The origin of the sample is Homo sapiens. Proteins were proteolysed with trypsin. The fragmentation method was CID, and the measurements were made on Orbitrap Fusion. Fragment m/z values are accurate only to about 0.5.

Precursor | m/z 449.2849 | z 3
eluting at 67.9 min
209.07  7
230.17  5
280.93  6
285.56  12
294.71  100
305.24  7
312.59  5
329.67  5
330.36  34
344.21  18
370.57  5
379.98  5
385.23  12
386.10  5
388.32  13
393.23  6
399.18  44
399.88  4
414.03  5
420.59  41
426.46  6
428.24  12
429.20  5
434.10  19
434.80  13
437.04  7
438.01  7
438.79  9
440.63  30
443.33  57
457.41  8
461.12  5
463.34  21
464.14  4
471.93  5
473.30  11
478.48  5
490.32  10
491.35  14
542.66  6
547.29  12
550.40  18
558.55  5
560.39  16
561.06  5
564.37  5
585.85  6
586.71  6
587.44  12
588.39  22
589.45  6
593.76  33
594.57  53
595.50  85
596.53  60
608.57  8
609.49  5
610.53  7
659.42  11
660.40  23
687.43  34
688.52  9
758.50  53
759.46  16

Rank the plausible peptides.
1. [+304.2071]-VSPVAHK[+304.2071] (firm)

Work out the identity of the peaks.
294.71: y2++ or b3++ | 443.33: precursor-H2O+++ | 758.50: y4 or b5 | 687.43: b4 | 330.36: y3++ | 588.39: y2 or b3 | 344.21: b4++ | 560.39: a3 | 491.35: b2 | 428.24: y5++ | 659.42: y3 | 473.30: b2-H2O | 688.52: b4 M+1 | 471.93: y6++